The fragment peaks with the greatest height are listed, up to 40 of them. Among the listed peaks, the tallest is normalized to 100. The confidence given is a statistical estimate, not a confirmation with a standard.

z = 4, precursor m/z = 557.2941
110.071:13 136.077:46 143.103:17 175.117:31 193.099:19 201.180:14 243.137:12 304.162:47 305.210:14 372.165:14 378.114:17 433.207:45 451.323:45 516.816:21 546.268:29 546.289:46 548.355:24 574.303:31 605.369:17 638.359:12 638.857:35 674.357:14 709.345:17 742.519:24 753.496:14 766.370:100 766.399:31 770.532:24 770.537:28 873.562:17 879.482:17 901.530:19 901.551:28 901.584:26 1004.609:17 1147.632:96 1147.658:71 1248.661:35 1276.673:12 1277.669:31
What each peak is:
136.077 → imm. Y
175.117 → y1
243.137 → LE internal
304.162 → y2
378.114 → MMD internal
433.207 → y3
546.289 → y4
674.357 → b9^2
709.345 → y5
742.519 → a4
753.496 → b4-NH3
766.370 → y6
770.532 → b4
873.562 → a5
901.551 → b5
1147.632 → b7
1276.673 → b8
Plausible peptides:
1. (itraq8)-RLPVMMDEALGYLEER [almost certain, 99%]
Formula: C90[13C]7H160N25[15N]O29S2
Explained intensity: 50%
Bond coverage: 11 of 15
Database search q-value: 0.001
From protein: dolichyl-phosphate beta-glucosyltransferase (ALG5, A0ABI7ZGQ2)
Location: 79-94
Species: Felis catus
Neutral mass: 2225.147 Da
Residues whose order the peaks leave open: R1-V4, M6-D7

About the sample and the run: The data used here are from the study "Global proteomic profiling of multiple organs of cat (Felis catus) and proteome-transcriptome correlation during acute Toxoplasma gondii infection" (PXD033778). The biological source of the sample is Felis catus. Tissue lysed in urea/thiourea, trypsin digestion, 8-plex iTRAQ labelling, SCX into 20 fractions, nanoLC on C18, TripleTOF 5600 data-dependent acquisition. Recorded for this sample: time: 7 days post-infection. Proteins were subjected to digestion with trypsin. Recorded on TripleTOF 5600.